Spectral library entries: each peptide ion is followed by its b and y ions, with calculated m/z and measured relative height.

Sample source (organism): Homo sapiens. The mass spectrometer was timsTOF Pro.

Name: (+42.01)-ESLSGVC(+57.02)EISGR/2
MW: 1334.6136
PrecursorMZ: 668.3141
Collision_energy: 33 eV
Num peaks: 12
319.172 223 y3
432.257 228 y4
516.230 350 b5
561.299 295 y5
721.330 940 y6
775.329 232 b7
820.398 388 y7
877.420 476 y8
904.372 114 b8
964.452 999 y9
1077.536 350 y10
1164.568 38 y11

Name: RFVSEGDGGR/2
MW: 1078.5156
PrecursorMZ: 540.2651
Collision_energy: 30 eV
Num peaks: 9
289.162 999 y3
461.210 782 y5
619.320 541 b5
677.285 991 y7
776.353 308 y8
791.368 524 b7
848.390 682 b8
905.411 500 b9
923.422 874 y9

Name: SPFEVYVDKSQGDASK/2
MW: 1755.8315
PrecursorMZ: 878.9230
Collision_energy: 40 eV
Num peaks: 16
332.160 999 b3
461.203 999 b4
560.271 834 b5
605.289 776 y6
692.321 834 y7
723.335 669 b6
820.416 466 y8
822.403 669 b7
935.443 582 y9
937.430 747 b8
1034.511 504 y10
1065.525 562 b9
1197.575 310 y11
1296.643 359 y12
1425.686 320 y13
1610.733 699 b15

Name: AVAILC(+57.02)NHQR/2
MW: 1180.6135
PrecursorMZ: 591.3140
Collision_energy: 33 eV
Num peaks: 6
440.236 343 y3
554.279 413 y4
714.310 409 y5
827.394 999 y6
940.478 444 y7
1011.515 131 y8

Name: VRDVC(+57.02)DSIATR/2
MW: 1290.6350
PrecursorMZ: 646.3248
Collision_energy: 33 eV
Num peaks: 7
630.303 605 b5
662.347 999 y6
745.330 797 b6
822.377 515 y7
921.446 959 y8
1036.473 656 y9
1117.531 353 b10

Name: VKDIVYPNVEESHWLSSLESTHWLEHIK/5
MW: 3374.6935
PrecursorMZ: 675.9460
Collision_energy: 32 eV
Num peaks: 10
456.282 267 b4
532.288 383 y8++
555.350 500 b5
575.804 610 y9++
639.382 52 y5
718.413 645 b6
825.462 145 y6
840.441 523 y14++
848.920 999 b14++
1174.569 383 y19++

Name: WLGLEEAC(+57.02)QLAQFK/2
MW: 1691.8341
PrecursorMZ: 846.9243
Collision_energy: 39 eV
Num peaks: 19
294.181 576 y2
300.171 591 b2
357.192 817 b3
422.240 489 y3
493.277 379 y4
599.319 168 b5
606.361 255 y5
728.361 671 b6
734.420 328 y6
799.398 306 b7
894.450 722 y7
965.487 999 y8
1087.488 350 b9
1094.530 802 y9
1200.572 430 b10
1223.573 627 y10
1271.609 802 b11
1336.657 160 y11
1393.678 438 y12

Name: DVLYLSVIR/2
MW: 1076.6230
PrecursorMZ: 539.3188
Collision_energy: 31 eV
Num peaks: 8
215.103 879 b2
288.203 999 y2
328.187 502 b3
387.271 537 y3
474.303 285 y4
587.388 462 y5
750.451 919 y6
863.535 240 y7

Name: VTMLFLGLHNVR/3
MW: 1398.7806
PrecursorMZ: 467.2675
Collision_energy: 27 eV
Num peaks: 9
388.230 651 y3
478.277 999 y8++
525.289 651 y4
638.373 207 y5
650.863 740 y11++
695.395 969 y6
808.479 784 y7
955.547 511 y8
1068.631 207 y9

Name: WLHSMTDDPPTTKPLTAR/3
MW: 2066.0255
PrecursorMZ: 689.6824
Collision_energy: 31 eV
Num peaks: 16
437.230 257 b3
492.795 343 y9++
493.705 364 b8++
524.262 289 b4
541.322 999 y10++
542.232 236 b9++
557.341 546 y5
598.835 316 y11++
685.436 163 y6
786.483 150 y7
815.909 415 y15++
871.377 348 b7
884.438 533 y16++
887.531 233 y8
984.584 174 y9
986.404 501 b8

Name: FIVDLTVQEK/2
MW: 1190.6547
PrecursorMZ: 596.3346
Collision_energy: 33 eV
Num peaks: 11
261.160 225 b2
276.155 425 y2
360.228 394 b3
404.214 410 y3
475.255 410 b4
503.282 379 y4
604.330 528 y5
717.414 999 y6
832.441 435 y7
931.509 225 y8
1044.594 246 y9